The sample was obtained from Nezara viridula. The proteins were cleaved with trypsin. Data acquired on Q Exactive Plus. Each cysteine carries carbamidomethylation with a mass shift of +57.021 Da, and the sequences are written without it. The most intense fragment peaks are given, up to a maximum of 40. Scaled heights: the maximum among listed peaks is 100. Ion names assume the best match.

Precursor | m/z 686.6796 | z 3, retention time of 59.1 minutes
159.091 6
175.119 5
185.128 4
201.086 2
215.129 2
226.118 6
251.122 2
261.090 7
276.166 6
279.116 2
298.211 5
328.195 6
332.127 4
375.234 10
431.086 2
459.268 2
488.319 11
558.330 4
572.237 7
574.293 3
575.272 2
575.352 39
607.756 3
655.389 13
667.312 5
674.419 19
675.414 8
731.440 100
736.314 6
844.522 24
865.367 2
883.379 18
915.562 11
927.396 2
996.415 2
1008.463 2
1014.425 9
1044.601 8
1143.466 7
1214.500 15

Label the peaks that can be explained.
175.12: y1, 185.13: internal AL, 201.09: internal EA, 251.12: internal FM-CO, 261.09: internal ME, 276.17: y2, 279.12: internal FM, 332.13: internal MEA, 375.23: y3, 488.32: y4, 558.33: y5-NH3, 572.24: b9²⁺, 575.35: y5, 607.76: b10²⁺, 674.42: y6, 731.44: y7, 736.31: b6, 844.52: y8, 865.37: b7-H2O, 883.38: b7, 915.56: y9, 996.42: b8-H2O, 1014.43: b8, 1044.60: y10, 1143.47: b9, 1214.50: b10

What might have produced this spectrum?
- SEKFDEFMEALGVSLVTR: very strong, 99%